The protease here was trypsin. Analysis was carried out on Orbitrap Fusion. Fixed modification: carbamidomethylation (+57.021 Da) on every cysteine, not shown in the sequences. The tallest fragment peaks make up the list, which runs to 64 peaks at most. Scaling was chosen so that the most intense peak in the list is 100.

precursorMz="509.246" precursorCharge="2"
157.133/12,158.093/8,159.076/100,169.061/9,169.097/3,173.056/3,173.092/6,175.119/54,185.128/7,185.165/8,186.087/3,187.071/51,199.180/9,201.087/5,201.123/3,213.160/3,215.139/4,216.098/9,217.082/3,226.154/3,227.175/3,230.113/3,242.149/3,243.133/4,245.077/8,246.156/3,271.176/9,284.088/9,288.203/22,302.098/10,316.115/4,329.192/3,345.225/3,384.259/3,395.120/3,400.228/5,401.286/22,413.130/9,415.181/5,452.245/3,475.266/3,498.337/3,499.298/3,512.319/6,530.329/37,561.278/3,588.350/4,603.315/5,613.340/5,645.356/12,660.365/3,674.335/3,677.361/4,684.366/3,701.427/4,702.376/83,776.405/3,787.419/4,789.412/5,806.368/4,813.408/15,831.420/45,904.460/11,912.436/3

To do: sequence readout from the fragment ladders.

The precursor has m/z 509.246 and charge 2+, which gives a neutral mass of 1016.477 Da.

y series, C-terminal residue first, counted from water plus a proton (19.018):
y1 175.119: +156.101 = R
y2 288.203: +113.084 = L/I
y3 401.286: +113.083 = L/I
y4 530.329: +129.043 = E
y5 645.356: +115.027 = D
y6 702.376: +57.020 = G
y7 831.420: +129.044 = E
What remains between the final y ion and the whole peptide (MH+)? 186.06 = a gap that may be W, or A + D, or E + G (this step gives no order)

Beginning at a proton (1.007), read the b ions from the N-terminus:
b ion 187.071: +186.064 = a gap that may be W, or A + D, or E + G (this step gives no order)
b ion 316.115: +129.044 = E

Partial sequence: <186.064>EGDELLR. Read L as L or I.

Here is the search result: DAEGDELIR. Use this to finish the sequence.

- DA: calculated 186.064, observed 186.064
The peptide's calculated mass is 1016.477 Da.

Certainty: 99%
Matched peaks: 159.076: a2+, 702.376: y6+, 175.119: y1+, 187.071: b2+, 831.420: y7+, 530.329: y4+, 401.286: y3+, 288.203: y2+, 813.408: y7-H2O+, 645.356: y5+, 302.098: int EGD, 284.088: int EGD-H2O, 271.176: y2-NH3+, 199.180: int LI-CO, 169.061: b2-H2O+, 245.077: int DE, 158.093: y1-NH3+, 512.319: y4-H2O+, 173.092: int AE-CO, 201.087: int AE, 415.181: int GDEL, 243.133: int EL, 215.139: int EL-CO, 316.115: b3+, 173.056: int GD, 217.082: int DE-CO, 384.259: y3-NH3+, 684.366: y6-H2O+, 227.175: int LI